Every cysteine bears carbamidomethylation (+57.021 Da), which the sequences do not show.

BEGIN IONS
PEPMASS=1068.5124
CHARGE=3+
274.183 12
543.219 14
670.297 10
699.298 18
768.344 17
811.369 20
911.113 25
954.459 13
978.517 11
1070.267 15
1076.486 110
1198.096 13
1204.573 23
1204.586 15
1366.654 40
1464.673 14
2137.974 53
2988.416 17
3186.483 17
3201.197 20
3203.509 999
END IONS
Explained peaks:
y2: 274.183
b5-H2O: 543.219
y14^2+: 768.344
b7: 811.369
y17^2+: 954.459
y10: 1076.486
y11: 1204.586
y13: 1464.673
parent: 3203.509
Matches:
1. DVMQSHLLQMLCLVAMEKPATTDSDDVR - strong, 90%
Modifications: only the fixed ones
Molecular formula: C133H223N37O46S4
Calculated mass: 3202.5131 Da
Precursor mass error: +0.7 ppm
Backbone bonds with an ion: 7 of 27
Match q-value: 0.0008
Protein's organism: Mus musculus
Precursor neutral mass: 3202.515 Da

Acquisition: Sample origin: Mus musculus. The sample: material: sperm from caudal epididymis; time: 8 weeks old; multiplexed genotypes: Tmem232 knockout and wild type. The proteins had been digested by trypsin. MS instrument: timsTOF Pro. Fragments with a clear isotope pattern were recalculated as singly charged ions.